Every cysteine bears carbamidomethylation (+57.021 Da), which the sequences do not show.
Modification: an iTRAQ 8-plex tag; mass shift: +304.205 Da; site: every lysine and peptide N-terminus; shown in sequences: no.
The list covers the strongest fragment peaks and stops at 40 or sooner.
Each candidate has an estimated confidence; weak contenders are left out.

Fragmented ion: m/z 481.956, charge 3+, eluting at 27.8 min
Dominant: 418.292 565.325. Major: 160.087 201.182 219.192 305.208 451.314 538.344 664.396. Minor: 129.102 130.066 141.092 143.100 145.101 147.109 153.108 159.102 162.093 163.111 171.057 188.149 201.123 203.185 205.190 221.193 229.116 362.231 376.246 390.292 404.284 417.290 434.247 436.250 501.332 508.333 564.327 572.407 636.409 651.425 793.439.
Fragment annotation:
  451.31 y1 +K
  538.34 y2 +S
  651.43 y3 +L
  418.29 b1 +L
  565.33 b2 +M[Oxidation]
  664.40 b3 +V
  793.44 b4 +E
  501.33 b2-CH4SO
  390.29 a1
  636.41 a3
  201.12 int LS
  229.12 int VE
  305.21 cleaved tag
Top candidate: LM[Oxidation]VELSK (confidence 99%)
Share of listed intensity explained: 51%
Cleavages seen: 6 of 6
Protein match: T-complex protein 1 subunit epsilon (Cct5, P80316)
Species: Mus musculus
Order taken from the database: none

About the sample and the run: Sample organism: Mus musculus. Experimental condition: material: cultured fibroblast cells; time: 24 h treatment; medium: DMEM with 10% fetal bovine serum; mixed in run: normal NIH-3T3 and Ras-transformed NIH-3T3 cells treated with vehicle (DMSO), geldanamycin, PU-H71 or pochoxime A. Proteolysis was carried out with trypsin. Instrument = TripleTOF 5600.